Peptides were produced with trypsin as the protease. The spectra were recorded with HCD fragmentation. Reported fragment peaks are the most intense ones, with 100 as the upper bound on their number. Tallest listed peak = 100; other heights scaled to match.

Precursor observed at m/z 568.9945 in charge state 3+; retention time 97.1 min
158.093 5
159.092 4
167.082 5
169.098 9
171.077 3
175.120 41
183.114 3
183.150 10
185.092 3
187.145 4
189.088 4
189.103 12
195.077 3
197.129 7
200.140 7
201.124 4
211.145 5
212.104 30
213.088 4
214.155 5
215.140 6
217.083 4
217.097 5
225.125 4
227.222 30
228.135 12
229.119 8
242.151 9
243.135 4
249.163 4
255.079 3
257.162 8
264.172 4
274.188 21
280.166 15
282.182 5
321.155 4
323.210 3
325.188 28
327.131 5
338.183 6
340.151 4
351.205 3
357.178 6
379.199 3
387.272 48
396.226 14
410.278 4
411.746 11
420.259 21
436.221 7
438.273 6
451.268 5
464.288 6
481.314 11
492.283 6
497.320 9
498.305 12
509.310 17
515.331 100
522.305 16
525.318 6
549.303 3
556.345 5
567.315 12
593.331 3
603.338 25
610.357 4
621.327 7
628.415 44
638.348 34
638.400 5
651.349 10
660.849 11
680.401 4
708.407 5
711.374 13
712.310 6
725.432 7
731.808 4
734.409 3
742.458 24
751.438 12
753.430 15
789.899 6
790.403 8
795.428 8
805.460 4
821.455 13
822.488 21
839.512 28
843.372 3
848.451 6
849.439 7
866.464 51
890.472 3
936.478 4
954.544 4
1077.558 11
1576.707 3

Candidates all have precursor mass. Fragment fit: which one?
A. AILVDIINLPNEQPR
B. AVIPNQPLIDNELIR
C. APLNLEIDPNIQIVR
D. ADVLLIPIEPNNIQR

C
Matched b and y ions: 1 for A, 1 for B, 17 for C and 1 for D.

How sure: 99%
Assigned peaks:
ion	m/z
y1-17	158.093
b2	169.098
y1	175.120
internal-PL-28	183.150
internal-DP-28	185.092
internal-LN-28	200.140
internal-ID-28	201.124
internal-PL	211.145
internal-PN	212.104
internal-DP	213.088
internal-IQ-28	214.155
internal-LE-28	215.140
internal-LE-18	225.125
internal-LN	228.135
internal-ID	229.119
internal-IQ	242.151
internal-LE	243.135
y2-17	257.162
b3-18	264.172
y2	274.188
b3	282.182
internal-PLN	325.188
internal-DPN	327.131
internal-NLE	357.178
b4-17	379.199
y3	387.272
b4	396.226
y7-17^2	411.746
y7^2	420.259
internal-PLNL	438.273
a5	481.314
b5-17	492.283
y4-18	497.320
y4-17	498.305
b5	509.310
y4	515.331
internal-PLNLE	567.315
a6	610.357
b6-17	621.327
y5	628.415
b6	638.348
internal-PLNLEI	680.401
y6-17	725.432
b7-17	734.409
y6	742.458
b7	751.438
y7-17	822.488
y7	839.512
b8-18	848.451
b8-17	849.439
b8	866.464
y8	954.544
b10	1077.558